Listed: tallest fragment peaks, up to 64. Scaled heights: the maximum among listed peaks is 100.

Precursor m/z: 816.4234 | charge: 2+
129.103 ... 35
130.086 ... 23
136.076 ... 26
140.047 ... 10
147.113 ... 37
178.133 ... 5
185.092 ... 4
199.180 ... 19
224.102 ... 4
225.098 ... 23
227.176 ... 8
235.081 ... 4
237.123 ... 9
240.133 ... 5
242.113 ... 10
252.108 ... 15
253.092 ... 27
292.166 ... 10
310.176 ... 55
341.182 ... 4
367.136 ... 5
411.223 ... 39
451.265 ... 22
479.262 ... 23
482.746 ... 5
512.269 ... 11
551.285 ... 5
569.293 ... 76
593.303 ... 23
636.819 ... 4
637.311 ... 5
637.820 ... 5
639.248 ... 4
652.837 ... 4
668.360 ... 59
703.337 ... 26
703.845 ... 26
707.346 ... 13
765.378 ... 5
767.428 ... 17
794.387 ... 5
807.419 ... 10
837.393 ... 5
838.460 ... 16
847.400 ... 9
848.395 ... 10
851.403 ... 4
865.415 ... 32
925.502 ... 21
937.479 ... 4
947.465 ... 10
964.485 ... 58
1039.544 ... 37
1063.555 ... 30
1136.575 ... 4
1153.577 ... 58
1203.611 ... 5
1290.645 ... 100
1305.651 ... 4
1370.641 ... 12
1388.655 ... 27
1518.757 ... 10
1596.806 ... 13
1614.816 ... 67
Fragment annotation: 147.11 (y_1), 310.18 (y_2), 411.22 (y_3), 512.27 (y_4), 569.29 (y_5), 668.36 (y_6), 767.43 (y_7), 838.46 (y_8), 925.50 (y_9), 1039.54 (y_10), 1153.58 (y_11), 1290.65 (y_12), 703.34 (y_13^2), 1518.76 (y_14), 227.18 (b_2), 479.26 (b_4), 593.30 (b_5), 707.35 (b_6), 794.39 (b_7), 865.42 (b_8), 964.49 (b_9), 482.75 (b_9^2), 1063.56 (b_10), 129.10 (y_1-H2O), 130.09 (y_1-NH3), 292.17 (y_2-H2O), 551.29 (y_5-H2O), 636.82 (y_12-H2O^2), 637.31 (y_12-NH3^2), 1388.66 (y_13-NH3), 847.40 (b_8-H2O), 848.40 (b_8-NH3), 947.47 (b_9-NH3), 1203.61 (b_12-H2O), 1305.65 (b_13-NH3), 652.84 (b_13-H2O^2), 199.18 (a_2), 451.27 (a_4), 807.42 (prec-H2O^2), 225.10 (int. DH-CO), 252.11 (int. HN), 253.09 (int. DH), 367.14 (int. DHN), 136.08 (immonium Y)
Putative peptide: LLDHNNSAVVGTTYK
Estimated probability: 0.99
Next best: none close
Elemental formula: C71H114N20O24
Calculated monoisotopic mass: 1630.8315 Da
Precursor error: +0.5 ppm
Matched intensity: 84%
Taxon: Nematostella vectensis
Neutral mass: 1630.832 Da
Order taken from the database: none

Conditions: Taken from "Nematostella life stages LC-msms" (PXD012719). Organism of origin: Nematostella vectensis. Protein cleavage by trypsin. Note that the instrument was Q Exactive. Fragments with a clear isotope pattern were recalculated as singly charged ions.